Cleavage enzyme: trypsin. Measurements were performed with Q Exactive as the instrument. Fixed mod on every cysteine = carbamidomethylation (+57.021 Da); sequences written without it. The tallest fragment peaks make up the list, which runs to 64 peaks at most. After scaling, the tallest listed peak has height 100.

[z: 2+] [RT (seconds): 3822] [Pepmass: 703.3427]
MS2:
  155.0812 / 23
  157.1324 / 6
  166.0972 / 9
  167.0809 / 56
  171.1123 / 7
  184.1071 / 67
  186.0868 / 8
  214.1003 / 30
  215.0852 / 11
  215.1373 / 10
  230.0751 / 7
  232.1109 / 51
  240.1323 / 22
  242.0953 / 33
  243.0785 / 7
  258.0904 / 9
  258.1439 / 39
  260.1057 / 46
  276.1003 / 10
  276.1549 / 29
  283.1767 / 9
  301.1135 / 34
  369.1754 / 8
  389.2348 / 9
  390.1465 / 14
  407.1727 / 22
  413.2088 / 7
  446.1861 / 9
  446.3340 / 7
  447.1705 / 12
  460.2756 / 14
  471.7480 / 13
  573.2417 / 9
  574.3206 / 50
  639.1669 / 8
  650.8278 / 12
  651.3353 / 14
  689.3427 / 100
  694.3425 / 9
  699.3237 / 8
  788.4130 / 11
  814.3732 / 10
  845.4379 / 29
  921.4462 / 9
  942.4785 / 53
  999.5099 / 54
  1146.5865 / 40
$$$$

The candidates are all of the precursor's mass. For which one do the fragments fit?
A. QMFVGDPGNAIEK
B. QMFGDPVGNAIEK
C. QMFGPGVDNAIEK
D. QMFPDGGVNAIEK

C - QMFGPGVDNAIEK.

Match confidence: 0.99
What each peak is:
internal GP 155.08
internal NA 186.09
internal DN 230.08
a2 232.11
b2-H2O 242.10
b2-NH3 243.08
y2-H2O 258.14
b2 260.11
y2 276.15
internal DNA 301.11
internal PGVD 369.18
y3 389.23
b3-NH3 390.15
b3 407.17
b4-H2O 446.19
b4-NH3 447.17
y4 460.28
y9 2+ 471.75
y5 574.32
y6 689.34
p-H2O 2+ 694.34
b7-H2O 699.32
y7 788.41
y8 845.44
y9 942.48
y10 999.51
y11 1146.59